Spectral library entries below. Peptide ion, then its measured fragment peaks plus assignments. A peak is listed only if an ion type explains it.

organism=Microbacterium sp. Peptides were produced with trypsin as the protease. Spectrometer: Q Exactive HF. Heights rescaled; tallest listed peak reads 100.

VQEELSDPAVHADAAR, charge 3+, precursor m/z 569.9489
141.10(17) internal-PA-CO
169.10(53) internal-PA
175.12(33) y_1
200.14(7) a_2
211.11(62) b_2-NH3
213.09(10) internal-DP
228.13(93) b_2
231.10(27) internal-EE-CO
237.13(7) internal-VH
240.10(8) internal-QE-H2O
241.08(40) internal-EE-H2O
258.11(16) internal-QE
259.09(52) internal-EE
268.17(21) internal-PAV
284.13(7) internal-DPA
316.15(7) internal-LSD
317.19(54) y_3
357.18(9) b_3
432.22(18) y_4
454.24(16) y_9(2+)
503.26(57) y_5
640.32(99) y_6
739.38(17) y_7
810.42(16) y_8
907.47(100) y_9
1022.50(8) y_10
1109.52(17) y_11
1110.53(22) y_11 isotope
Confidence: confident

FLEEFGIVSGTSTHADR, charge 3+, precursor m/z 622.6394
143.12(12) internal-GI-CO
171.11(9) internal-GI
175.12(21) y_1
187.07(5) internal-AD
187.11(4) internal-VS
205.10(6) internal-FG
215.14(6) internal-LE-CO
233.16(100) a_2
243.13(8) internal-LE
249.12(4) internal-EF-CO
261.16(30) b_2
277.12(4) internal-EF
318.18(9) internal-FGI
334.14(7) internal-EFG
361.18(7) y_3
372.18(5) internal-LEE
390.20(7) b_3
463.18(6) internal-EEFG
498.24(10) y_4
519.24(4) b_4
599.29(6) y_5
686.32(12) y_6
787.37(7) y_7
844.39(27) y_8
913.41(6) y_9-H2O
931.42(71) y_9
1012.48(5) y_10-H2O
1030.49(46) y_10
1143.57(5) y_11
1200.60(9) y_12
Confidence: confident

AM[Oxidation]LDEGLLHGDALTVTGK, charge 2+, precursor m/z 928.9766
129.10(38) y_1-H2O
130.09(10) y_1-NH3
147.11(36) y_1
186.12(8) y_2-H2O
201.12(7) internal-TV
204.13(62) y_2
219.08(47) b_2
305.18(100) y_3
404.25(29) y_4
447.19(7) b_4
505.30(28) y_5
689.42(13) y_7
861.47(46) y_9
996.47(10) b_9
998.53(54) y_10
1111.61(34) y_11
1281.72(22) y_13
1352.65(10) b_13
1525.78(9) y_15
1638.89(10) y_16
Confidence: confident

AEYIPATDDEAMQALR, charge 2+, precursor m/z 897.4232
136.08(100) Imm-Y
141.10(9) internal-PA-CO
169.10(17) internal-PA
173.09(12) a_2
175.12(11) y_1
201.09(59) b_2
270.14(3) internal-PAT
364.15(62) b_3
689.37(5) y_6
818.42(5) y_7
933.46(10) y_8
1149.52(5) y_10
1220.54(5) y_11
1300.59(4) y_12-NH3
1317.61(65) y_12
Confidence: confident

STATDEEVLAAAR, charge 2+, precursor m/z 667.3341
143.08(23) internal-AA
145.10(14) internal-TA-CO
161.09(51) a_2
171.08(100) b_2-H2O
173.09(42) internal-TA
175.12(71) y_1
189.09(48) b_2
242.11(63) b_3-H2O
246.16(15) y_2
260.12(12) b_3
317.19(23) y_3
388.23(38) y_4
501.32(79) y_5
600.38(57) y_6
729.43(50) y_7
858.47(43) y_8
973.49(90) y_9
1074.55(69) y_10
1145.58(47) y_11
Confidence: confident